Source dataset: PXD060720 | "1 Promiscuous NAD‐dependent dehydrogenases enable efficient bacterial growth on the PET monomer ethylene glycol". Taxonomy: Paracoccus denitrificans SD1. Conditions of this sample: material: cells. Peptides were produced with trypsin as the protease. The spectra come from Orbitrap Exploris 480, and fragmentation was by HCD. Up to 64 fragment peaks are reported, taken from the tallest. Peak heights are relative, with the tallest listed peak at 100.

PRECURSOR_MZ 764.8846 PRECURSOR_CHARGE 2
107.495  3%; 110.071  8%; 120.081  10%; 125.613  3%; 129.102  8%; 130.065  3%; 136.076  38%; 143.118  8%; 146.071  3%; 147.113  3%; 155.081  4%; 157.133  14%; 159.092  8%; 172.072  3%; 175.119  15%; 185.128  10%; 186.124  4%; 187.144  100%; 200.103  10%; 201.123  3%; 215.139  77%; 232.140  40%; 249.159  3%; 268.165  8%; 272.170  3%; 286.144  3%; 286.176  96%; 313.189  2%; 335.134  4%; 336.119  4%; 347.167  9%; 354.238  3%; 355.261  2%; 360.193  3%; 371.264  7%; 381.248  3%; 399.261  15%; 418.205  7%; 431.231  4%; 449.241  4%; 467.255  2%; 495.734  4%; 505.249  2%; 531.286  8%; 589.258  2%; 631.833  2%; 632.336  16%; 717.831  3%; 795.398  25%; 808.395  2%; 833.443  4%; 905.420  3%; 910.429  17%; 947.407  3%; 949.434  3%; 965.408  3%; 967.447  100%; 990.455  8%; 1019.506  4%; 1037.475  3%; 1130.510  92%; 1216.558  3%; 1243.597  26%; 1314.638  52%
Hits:
* TIALYGDYTLADGR: 99%
PTMs: none
Molecular formula: C68H105N17O23
Theoretical neutral mass: 1527.7569 Da
Mass error: -1.5 ppm
Backbone bonds with an ion: 12 of 13
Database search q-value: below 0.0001
Organism: Paracoccus denitrificans
Measured neutral mass: 1527.755 Da
Residues whose order the peaks leave open: T1-I2
Peak identities: 175.119 y(1) | 232.140 y(2) | 347.167 y(3) | 418.205 y(4) | 531.286 y(5) | 632.336 y(6) | 795.398 y(7) | 910.429 y(8) | 967.447 y(9) | 1130.510 y(10) | 1243.597 y(11) | 1314.638 y(12) | 215.139 b(2) | 286.176 b(3) | 399.261 b(4) | 949.434 y(9)-H2O | 268.165 b(3)-H2O | 381.248 b(4)-H2O | 187.144 a(2) | 371.264 a(4) | 157.133 int(IA-CO) | 185.128 int(IA) | 336.119 int(YGD) | 449.241 int(YTLA) | 136.076 Y immonium